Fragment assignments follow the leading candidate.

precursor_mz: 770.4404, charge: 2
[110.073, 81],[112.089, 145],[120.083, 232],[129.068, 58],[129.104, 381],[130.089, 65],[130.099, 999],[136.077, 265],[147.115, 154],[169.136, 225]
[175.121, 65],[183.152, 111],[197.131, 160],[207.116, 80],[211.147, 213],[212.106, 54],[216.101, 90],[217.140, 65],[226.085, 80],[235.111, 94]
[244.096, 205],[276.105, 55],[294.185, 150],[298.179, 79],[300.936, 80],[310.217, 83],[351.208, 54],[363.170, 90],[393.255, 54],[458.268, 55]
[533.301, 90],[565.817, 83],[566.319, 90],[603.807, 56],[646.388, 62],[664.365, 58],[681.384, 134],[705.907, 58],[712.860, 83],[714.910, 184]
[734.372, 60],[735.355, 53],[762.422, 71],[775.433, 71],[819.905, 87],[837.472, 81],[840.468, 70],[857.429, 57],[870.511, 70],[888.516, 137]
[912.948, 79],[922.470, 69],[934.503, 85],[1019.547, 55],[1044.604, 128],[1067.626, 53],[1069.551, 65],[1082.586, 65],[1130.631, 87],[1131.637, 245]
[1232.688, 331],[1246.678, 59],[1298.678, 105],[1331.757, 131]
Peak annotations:
y1 +K	147.115
y2 +F	294.185
y3 +V	393.255
y7	840.468
y9 +EL	1082.586
y11 +TD	1298.678
b4	458.268
b8	870.511
b11 +NYV	1246.678
y1-H2O	129.104
y1-NH3	130.089
y9-NH3++	533.301
F immonium	120.083
Y immonium	136.077
ID: KLTDELGINYVFK (good)
Modifications: none
Formula: C72H114N16O21
Theoretical neutral mass: 1538.8344 Da
Intensity explained: 23%
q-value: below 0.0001
Observed mass: 1538.866 Da
Stretches of unproven order: K1-L2, T3-D4, E5-L6, G7-I8, N9-Y10

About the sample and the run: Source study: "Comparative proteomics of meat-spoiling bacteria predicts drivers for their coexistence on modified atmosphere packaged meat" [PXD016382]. Sample conditions: material: bacterial cells; medium: meat simulation medium; time: exponential growth phase. The digest was prepared with trypsin. Spectra were acquired by HCD fragmentation; the instrument was Q Exactive HF-X.